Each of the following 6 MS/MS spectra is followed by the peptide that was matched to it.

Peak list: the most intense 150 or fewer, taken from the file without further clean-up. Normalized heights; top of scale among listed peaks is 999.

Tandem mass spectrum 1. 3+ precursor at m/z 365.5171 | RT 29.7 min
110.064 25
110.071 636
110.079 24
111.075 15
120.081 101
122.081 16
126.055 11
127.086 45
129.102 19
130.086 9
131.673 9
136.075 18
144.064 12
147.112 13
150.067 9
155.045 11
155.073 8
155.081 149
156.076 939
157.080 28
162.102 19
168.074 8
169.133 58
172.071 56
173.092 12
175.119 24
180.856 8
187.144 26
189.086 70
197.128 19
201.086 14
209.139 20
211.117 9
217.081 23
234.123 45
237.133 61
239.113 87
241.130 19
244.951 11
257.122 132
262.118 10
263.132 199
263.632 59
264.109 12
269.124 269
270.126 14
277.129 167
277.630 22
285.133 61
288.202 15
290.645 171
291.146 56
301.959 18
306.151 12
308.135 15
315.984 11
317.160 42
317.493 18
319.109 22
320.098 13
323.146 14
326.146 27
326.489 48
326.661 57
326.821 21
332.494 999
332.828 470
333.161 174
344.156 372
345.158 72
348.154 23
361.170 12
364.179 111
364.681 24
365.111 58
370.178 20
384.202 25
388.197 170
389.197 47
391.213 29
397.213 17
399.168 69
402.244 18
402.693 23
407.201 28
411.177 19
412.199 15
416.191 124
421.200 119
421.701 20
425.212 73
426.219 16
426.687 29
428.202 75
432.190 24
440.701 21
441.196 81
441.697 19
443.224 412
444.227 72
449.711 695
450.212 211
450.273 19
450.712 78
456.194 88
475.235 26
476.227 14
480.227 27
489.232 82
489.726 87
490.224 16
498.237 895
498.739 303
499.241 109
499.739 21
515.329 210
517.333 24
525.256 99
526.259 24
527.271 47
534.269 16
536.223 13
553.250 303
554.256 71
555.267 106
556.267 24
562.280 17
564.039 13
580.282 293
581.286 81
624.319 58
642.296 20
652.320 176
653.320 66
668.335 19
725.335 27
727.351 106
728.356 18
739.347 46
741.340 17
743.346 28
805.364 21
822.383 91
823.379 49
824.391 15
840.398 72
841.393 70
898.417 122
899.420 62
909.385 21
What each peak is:
- 156.076: y1
- 257.122: y2
- 344.156: y3
- 443.224: y4
- 580.282: y5
- 290.645: y5(2+)
- 727.351: y6
- 421.200: y7(2+)
- 898.417: y8
- 449.711: y8(2+)
- 498.237: y9(2+)
- 332.494: y9(3+)
- 197.128: b2
- 652.320: b6
- 326.661: b6(2+)
- 239.113: y2-H2O
- 326.146: y3-H2O
- 425.212: y4-H2O
- 412.199: y7-H2O(2+)
- 440.701: y8-H2O(2+)
- 441.196: y8-NH3(2+)
- 489.232: y9-H2O(2+)
- 489.726: y9-NH3(2+)
- 169.133: a2
- 127.086: int PG-CO
- 155.081: int PG
- 172.071: int GN
- 189.086: int ST
- 209.139: int HV-CO
- 234.123: int NF-CO
- 237.133: int HV
- 262.118: int NF
- 269.124: int PGN
- 285.133: int FH
- 384.202: int FHV
- 416.191: int PGNF
- 553.250: int PGNFH
- 110.071: H immonium
- 120.081: F immonium
- 111.075: H immonium 13C
- 157.080: y1 13C
- 270.126: int PGN 13C
- 291.146: y5(2+) 13C
- 332.828: y9(3+) 13C
- 333.161: y9(3+) 13C2
- 345.158: y3 13C
- 421.701: y7(2+) 13C
- 426.219: y4-H2O 13C
- 441.697: y8-NH3(2+) 13C
- 444.227: y4 13C
- 450.212: y8(2+) 13C
- 450.712: y8(2+) 13C2
- 490.224: y9-NH3(2+) 13C
- 498.739: y9(2+) 13C
- 499.241: y9(2+) 13C2
- 499.739: y9(2+) 13C3
- 554.256: int PGNFH 13C
- 581.286: y5 13C
- 653.320: b6 13C
- 728.356: y6 13C
- 899.420: y8 13C
Peptide call: VPGNFHVSTH
Certainty: very strong, 99%

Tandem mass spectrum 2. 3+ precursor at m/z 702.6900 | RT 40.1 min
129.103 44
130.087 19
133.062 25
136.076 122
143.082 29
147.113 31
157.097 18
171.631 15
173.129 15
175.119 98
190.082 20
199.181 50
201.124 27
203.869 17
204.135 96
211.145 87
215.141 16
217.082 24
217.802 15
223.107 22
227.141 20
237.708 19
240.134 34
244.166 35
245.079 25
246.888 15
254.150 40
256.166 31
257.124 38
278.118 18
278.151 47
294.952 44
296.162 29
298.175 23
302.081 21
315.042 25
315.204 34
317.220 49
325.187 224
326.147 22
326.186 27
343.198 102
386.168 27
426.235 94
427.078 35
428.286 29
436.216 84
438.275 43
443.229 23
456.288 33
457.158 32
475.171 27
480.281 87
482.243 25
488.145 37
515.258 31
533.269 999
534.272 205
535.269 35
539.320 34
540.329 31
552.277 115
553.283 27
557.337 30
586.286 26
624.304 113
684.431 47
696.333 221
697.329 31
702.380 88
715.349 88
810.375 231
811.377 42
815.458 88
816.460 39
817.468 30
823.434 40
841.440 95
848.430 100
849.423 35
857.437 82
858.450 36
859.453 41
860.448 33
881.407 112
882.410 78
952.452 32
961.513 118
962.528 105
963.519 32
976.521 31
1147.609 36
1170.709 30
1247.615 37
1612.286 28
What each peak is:
- 175.119: y1
- 436.216: y4
- 533.269: y5
- 696.333: y6
- 810.375: y7
- 881.407: y8
- 952.452: y9
- 1247.615: y12
- 624.304: y12(2+)
- 143.082: b2
- 256.166: b3
- 343.198: b4
- 557.337: b6
- 859.453: b10
- 515.258: y5-H2O
- 325.187: b4-H2O
- 438.275: b5-H2O
- 539.320: b6-H2O
- 841.440: b10-H2O
- 315.204: a4
- 173.129: int LS-CO
- 201.124: int LS
- 215.141: int LT
- 257.124: int AAN
- 278.151: int TPP-H2O
- 296.162: int TPP
- 552.277: int PPTAAN
- 136.076: Y immonium
- 534.272: y5 13C
- 553.283: int PPTAAN 13C
- 811.377: y7 13C
- 882.410: y8 13C
Peptide call: AALSLTGSGTPPTAANYPSSSR
Certainty: very strong, 99%

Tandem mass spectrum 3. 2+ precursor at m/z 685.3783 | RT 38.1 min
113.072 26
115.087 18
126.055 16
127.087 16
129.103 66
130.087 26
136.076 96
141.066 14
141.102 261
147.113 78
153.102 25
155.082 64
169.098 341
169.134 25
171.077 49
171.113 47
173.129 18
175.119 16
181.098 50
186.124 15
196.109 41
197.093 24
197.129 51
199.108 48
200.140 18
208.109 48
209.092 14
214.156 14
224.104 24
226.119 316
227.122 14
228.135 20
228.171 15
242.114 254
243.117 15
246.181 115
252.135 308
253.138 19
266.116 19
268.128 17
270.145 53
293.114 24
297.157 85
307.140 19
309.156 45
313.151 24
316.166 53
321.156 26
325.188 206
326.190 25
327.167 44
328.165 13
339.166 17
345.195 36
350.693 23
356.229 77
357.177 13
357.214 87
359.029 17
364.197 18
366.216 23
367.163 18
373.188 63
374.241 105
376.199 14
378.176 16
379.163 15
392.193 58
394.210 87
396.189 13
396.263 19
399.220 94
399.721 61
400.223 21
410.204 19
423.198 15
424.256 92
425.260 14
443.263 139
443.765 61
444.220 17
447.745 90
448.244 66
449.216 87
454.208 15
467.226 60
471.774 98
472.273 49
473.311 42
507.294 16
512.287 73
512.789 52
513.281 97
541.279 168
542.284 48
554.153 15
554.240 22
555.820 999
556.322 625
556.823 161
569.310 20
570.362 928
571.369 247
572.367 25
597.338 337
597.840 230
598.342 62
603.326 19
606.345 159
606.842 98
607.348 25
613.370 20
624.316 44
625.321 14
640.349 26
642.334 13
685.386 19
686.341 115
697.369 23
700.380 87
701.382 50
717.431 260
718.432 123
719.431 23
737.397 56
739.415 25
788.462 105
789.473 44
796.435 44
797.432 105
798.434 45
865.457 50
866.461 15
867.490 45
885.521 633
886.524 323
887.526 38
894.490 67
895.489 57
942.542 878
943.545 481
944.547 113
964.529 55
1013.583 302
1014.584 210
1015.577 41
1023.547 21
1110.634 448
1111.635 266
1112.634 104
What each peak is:
- 147.113: y1
- 246.181: y2
- 374.241: y3
- 473.311: y4
- 570.362: y5
- 717.431: y6
- 788.462: y7
- 885.521: y8
- 443.263: y8(2+)
- 942.542: y9
- 471.774: y9(2+)
- 1013.583: y10
- 507.294: y10(2+)
- 1110.634: y11
- 555.820: y11(2+)
- 606.345: y12(2+)
- 357.177: b4
- 129.103: y1-H2O
- 130.087: y1-NH3
- 228.171: y2-H2O
- 356.229: y3-H2O
- 357.214: y3-NH3
- 597.338: y12-H2O(2+)
- 141.066: b2-H2O
- 242.114: b3-H2O
- 339.166: b4-H2O
- 410.204: b5-H2O
- 467.226: b6-H2O
- 127.087: int GP-CO
- 141.102: int PA-CO
- 155.082: int GP
- 169.098: int PA
- 169.134: int PV-CO
- 171.113: int TP-CO
- 181.098: int TP-H2O
- 197.129: int PV
- 199.108: int TP
- 200.140: int VQ-CO
- 226.119: int PAG
- 228.135: int VQ
- 252.135: int TPA-H2O
- 270.145: int TPA
- 297.157: int AGPA
- 316.166: int PAF
- 325.188: int PVQ
- 327.167: int TPAG
- 373.188: int GPAF
- 394.210: int PAGPA
- 424.256: int PVQV
- 512.287: int PAFPV
- 541.279: int PAGPAF
- 640.349: int PAFPVQ
- 227.122: int PAG 13C
- 243.117: b3-H2O 13C
- 253.138: int TPA-H2O 13C
- 326.190: int PVQ 13C
- 425.260: int PVQV 13C
- 443.765: y8(2+) 13C
- 472.273: y9(2+) 13C
- 542.284: int PAGPAF 13C
- 556.322: y11(2+) 13C
- 556.823: y11(2+) 13C2
- 571.369: y5 13C
- 572.367: y5 13C2
- 597.840: y12-H2O(2+) 13C
- 598.342: y12-H2O(2+) 13C2
- 606.842: y12(2+) 13C
- 607.348: y12(2+) 13C2
- 718.432: y6 13C
- 719.431: y6 13C2
- 886.524: y8 13C
- 887.526: y8 13C2
- 943.545: y9 13C
- 944.547: y9 13C2
- 1014.584: y10 13C
- 1111.635: y11 13C
- 1112.634: y11 13C2
Peptide call: ASTPAGPAFPVQVK
Certainty: very strong, 99%

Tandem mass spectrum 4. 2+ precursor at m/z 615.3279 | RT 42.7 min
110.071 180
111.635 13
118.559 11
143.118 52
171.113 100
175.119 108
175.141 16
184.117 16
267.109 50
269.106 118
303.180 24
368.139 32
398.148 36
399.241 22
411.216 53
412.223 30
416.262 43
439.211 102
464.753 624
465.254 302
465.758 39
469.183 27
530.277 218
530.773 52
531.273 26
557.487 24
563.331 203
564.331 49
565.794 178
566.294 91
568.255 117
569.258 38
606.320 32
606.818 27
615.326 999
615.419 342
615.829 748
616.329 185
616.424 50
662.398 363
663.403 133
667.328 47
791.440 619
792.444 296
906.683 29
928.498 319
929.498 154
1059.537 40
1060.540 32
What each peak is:
- 175.119: y1
- 303.180: y2
- 416.262: y3
- 563.331: y4
- 662.398: y5
- 791.440: y6
- 928.498: y7
- 464.753: y7(2+)
- 1059.537: y8
- 530.277: y8(2+)
- 565.794: y9(2+)
- 171.113: b2
- 439.211: b4
- 568.255: b5
- 667.328: b6
- 399.241: y3-NH3
- 143.118: a2
- 411.216: a4
- 606.320: parent-H2O(2+)
- 615.326: parent(2+)
- 267.109: int HE
- 269.106: int MH
- 398.148: int MHE
- 469.183: int AMHE
- 110.071: H immonium
- 412.223: a4 13C
- 465.254: y7(2+) 13C
- 465.758: y7(2+) 13C2
- 564.331: y4 13C
- 566.294: y9(2+) 13C
- 569.258: b5 13C
- 606.818: parent-H2O(2+) 13C
- 615.829: parent(2+) 13C
- 616.329: parent(2+) 13C2
- 663.403: y5 13C
- 792.444: y6 13C
- 929.498: y7 13C
- 1060.540: y8 13C
Peptide call: VAMHEVFLQR
Certainty: very strong, 99%

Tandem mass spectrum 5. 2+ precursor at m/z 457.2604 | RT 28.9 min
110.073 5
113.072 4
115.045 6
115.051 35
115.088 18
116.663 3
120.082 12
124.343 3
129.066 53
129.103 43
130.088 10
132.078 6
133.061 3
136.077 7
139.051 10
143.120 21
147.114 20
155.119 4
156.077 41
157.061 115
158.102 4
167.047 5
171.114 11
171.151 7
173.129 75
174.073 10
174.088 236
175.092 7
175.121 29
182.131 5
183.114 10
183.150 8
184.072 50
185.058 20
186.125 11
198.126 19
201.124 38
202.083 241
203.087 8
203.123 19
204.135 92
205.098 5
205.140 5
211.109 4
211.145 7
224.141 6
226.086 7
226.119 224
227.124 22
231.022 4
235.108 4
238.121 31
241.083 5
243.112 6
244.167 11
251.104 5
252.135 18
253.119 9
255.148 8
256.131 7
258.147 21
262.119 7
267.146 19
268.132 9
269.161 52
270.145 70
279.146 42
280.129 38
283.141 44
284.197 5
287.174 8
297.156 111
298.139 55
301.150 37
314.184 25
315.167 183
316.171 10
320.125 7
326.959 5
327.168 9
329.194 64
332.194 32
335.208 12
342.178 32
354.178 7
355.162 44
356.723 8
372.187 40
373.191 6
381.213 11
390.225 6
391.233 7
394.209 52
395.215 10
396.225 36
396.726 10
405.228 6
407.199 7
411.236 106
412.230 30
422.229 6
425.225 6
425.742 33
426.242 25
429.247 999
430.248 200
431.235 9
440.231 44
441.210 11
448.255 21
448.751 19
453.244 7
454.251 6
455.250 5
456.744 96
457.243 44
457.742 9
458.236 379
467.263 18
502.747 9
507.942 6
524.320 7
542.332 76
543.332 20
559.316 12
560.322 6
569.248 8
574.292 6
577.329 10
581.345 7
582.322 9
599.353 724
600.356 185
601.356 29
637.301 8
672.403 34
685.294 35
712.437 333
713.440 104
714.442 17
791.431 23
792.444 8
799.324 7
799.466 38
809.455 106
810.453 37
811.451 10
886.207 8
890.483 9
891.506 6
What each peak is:
- 147.114: y1
- 204.135: y2
- 332.194: y3
- 429.247: y4
- 542.332: y5
- 599.353: y6
- 712.437: y7
- 356.723: y7(2+)
- 799.466: y8
- 202.083: b2
- 315.167: b3
- 372.187: b4
- 582.322: b6
- 129.103: y1-H2O
- 130.088: y1-NH3
- 186.125: y2-H2O
- 314.184: y3-H2O
- 411.236: y4-H2O
- 391.233: y8-H2O(2+)
- 184.072: b2-H2O
- 185.058: b2-NH3
- 297.156: b3-H2O
- 298.139: b3-NH3
- 354.178: b4-H2O
- 355.162: b4-NH3
- 467.263: b5-H2O
- 174.088: a2
- 287.174: a3
- 448.255: parent-H2O(2+)
- 448.751: parent-NH3(2+)
- 143.120: int LG-CO
- 171.114: int LG
- 173.129: int SL-CO
- 183.114: int SL-H2O
- 183.150: int LP-CO
- 198.126: int PQ-CO
- 201.124: int SL
- 211.145: int LP
- 226.119: int PQ
- 258.147: int SLG
- 283.141: int PQG
- 284.197: int LGL
- 396.225: int GLPQ
- 175.092: a2 13C
- 203.087: b2 13C
- 205.140: y2 13C
- 227.124: int PQ 13C
- 316.171: b3 13C
- 373.191: b4 13C
- 430.248: y4 13C
- 543.332: y5 13C
- 600.356: y6 13C
- 601.356: y6 13C2
- 713.440: y7 13C
- 714.442: y7 13C2
Peptide call: NSLGLPQGK
Certainty: very strong, 99%

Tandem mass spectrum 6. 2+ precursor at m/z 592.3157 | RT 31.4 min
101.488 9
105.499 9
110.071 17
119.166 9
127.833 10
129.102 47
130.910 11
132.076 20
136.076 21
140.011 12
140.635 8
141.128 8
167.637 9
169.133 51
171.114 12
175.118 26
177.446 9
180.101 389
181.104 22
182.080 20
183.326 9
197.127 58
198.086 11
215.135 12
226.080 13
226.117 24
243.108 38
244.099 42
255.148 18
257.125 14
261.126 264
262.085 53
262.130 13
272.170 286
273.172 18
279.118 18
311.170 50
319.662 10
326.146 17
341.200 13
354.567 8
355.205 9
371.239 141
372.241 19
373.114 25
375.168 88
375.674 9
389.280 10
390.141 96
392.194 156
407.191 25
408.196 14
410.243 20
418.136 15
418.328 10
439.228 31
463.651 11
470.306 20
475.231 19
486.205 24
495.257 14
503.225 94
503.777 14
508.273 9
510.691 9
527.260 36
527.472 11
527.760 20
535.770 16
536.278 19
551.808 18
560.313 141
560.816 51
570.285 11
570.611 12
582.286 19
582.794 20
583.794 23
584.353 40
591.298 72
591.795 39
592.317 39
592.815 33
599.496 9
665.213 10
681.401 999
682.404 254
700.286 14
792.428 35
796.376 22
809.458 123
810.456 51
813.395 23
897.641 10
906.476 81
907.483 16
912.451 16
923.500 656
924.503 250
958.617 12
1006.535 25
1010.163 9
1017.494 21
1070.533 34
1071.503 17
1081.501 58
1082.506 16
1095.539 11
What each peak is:
- 175.118: y1
- 272.170: y2
- 371.239: y3
- 470.306: y4
- 584.353: y5
- 681.401: y6
- 341.200: y6(2+)
- 809.458: y7
- 923.500: y8
- 1070.533: y9
- 535.770: y9(2+)
- 261.126: b2
- 375.168: b3
- 503.225: b4
- 813.395: b7
- 912.451: b8
- 255.148: y2-NH3
- 792.428: y7-NH3
- 906.476: y8-NH3
- 1006.535: y9-CH4SO
- 527.260: y9-NH3(2+)
- 197.127: b2-CH4SO
- 311.170: b3-CH4SO
- 439.228: b4-CH4SO
- 536.278: b5-CH4SO
- 475.231: a4
- 560.313: parent-CH4SO(2+)
- 583.794: parent-NH3(2+)
- 592.317: parent(2+)
- 226.117: int QP
- 243.108: int NQ
- 262.085: int M(+15.99)N
- 390.141: int M(+15.99)NQ
- 262.130: b2 13C
- 273.172: y2 13C
- 372.241: y3 13C
- 527.760: y9-NH3(2+) 13C
- 560.816: parent-CH4SO(2+) 13C
- 592.815: parent(2+) 13C
- 682.404: y6 13C
- 810.456: y7 13C
- 907.483: y8-NH3 13C
- 924.503: y8 13C
Peptide call: IM(+15.99)NQPNVVPR
Certainty: very strong, 99%

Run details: This one is from Homo sapiens. Fragmentation technique: HCD.